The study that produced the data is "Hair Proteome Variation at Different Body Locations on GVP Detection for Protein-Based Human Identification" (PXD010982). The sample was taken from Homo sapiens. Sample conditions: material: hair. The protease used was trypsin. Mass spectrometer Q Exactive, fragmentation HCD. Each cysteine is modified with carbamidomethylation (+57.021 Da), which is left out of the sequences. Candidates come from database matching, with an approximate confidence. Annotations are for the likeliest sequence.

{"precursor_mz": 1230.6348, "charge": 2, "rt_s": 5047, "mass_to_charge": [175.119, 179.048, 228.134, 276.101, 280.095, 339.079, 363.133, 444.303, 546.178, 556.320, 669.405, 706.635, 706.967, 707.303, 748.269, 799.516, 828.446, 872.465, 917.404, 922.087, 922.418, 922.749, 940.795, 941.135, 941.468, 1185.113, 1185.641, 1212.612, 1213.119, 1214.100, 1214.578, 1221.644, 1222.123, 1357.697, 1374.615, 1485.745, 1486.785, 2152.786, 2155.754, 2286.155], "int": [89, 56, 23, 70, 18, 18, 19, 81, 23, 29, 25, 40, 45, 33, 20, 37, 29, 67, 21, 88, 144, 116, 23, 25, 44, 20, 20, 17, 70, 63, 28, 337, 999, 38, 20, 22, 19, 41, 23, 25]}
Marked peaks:
mz,ion
175.12,y1 +R
444.30,y3 +LR
799.52,y6 +IIE
872.47,y14^2+
228.13,b2 +QV
2286.16,b20
556.32,y4-NH3
669.41,y5-NH3
1357.70,y11-NH3
1485.75,y12-NH3
941.47,b9-NH3
1221.64,precursor-H2O^2+
1222.12,precursor-NH3^2+
Top hit: QVVSSSEQLQSCQAEIIELRR
ID confidence: 0.90
Alternatives: none
Mods: only the fixed ones; Chemical formula: C101H174N32O37S; Theoretical neutral mass: 2459.2438 Da; Matched intensity: 62%; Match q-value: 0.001; Observed mass: 2459.255 Da; Peptide ends: one end was not made by the enzyme